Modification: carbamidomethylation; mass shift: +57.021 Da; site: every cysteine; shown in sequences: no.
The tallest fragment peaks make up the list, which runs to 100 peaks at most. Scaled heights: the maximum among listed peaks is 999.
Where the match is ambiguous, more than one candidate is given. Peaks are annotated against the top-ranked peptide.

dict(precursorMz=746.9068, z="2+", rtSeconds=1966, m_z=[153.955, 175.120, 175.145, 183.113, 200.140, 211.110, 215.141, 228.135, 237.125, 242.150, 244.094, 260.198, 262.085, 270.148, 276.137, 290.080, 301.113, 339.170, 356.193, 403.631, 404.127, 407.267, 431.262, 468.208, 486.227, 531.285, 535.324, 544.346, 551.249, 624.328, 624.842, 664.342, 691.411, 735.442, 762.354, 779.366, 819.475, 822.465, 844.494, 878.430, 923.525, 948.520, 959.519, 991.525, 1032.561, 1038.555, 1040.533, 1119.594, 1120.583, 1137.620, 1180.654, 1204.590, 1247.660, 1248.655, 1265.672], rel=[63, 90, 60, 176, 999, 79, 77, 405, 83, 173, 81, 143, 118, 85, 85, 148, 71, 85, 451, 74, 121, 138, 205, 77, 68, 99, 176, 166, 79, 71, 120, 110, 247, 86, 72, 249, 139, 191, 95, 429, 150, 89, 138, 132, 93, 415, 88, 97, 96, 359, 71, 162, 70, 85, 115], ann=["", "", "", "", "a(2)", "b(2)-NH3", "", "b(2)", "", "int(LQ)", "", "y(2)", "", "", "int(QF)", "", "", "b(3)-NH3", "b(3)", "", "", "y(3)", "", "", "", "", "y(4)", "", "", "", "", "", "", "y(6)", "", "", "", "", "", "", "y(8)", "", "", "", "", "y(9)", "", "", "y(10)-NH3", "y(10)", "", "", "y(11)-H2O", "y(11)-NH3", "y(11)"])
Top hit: NLQVDTSSIQFIK
Reliability: 99%
PTMs: none
Calculated monoisotopic mass: 1491.7933 Da
Precursor mass error: +3.8 ppm
Intensity explained: 48%
Bond coverage: 8 of 12
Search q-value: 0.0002

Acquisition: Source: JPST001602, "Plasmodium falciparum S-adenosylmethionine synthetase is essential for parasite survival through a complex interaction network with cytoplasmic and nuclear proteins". Enzyme: trypsin. Ion dissociation was performed by HCD.